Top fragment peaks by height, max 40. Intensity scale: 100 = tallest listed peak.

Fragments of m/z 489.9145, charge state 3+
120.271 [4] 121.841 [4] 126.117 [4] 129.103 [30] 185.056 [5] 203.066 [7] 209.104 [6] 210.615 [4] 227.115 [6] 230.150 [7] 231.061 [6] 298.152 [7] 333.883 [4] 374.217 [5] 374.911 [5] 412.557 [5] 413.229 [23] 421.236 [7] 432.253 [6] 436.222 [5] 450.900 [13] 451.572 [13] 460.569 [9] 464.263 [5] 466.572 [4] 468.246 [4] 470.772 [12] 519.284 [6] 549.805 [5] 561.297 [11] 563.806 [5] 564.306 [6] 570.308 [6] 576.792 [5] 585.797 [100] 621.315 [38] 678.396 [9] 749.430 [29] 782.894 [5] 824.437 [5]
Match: DDVTGARRAIDAHA
Confidence in the match: highly likely, 90%
Other possibilities: none
Formula: C59H98N22O22
Calculated monoisotopic mass: 1466.7226 Da
Protein match: Triple functional domain protein isoform X1 (LOC113504138, A0A7E5WN24)
Position in protein: 193-206
Organism: Trichoplusia ni
Measured neutral mass: 1466.722 Da
Fragment annotation: 203.066 = a(2), 209.104 = y(2)-18, 227.115 = y(2), 231.061 = b(2), 298.152 = y(3), 413.229 = y(12)^3+, 436.222 = b(8)^2+, 451.572 = y(13)^3+, 519.284 = y(10)^2+, 561.297 = y(11)-17^2+, 576.792 = b(11)-18^2+, 585.797 = b(11)^2+, 621.315 = b(12)^2+

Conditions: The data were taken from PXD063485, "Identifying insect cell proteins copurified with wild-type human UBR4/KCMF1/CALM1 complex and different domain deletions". Material from Trichoplusia ni was analysed. Sample details: strain: High Five cells; material: purified recombinant human UBR4/KCMF1/CALM1 complex with copurified insect proteins; extract: HisTrap affinity and size-exclusion purification. For digestion, Asp-N was used. Data were collected with HCD fragmentation on Orbitrap Exploris 480.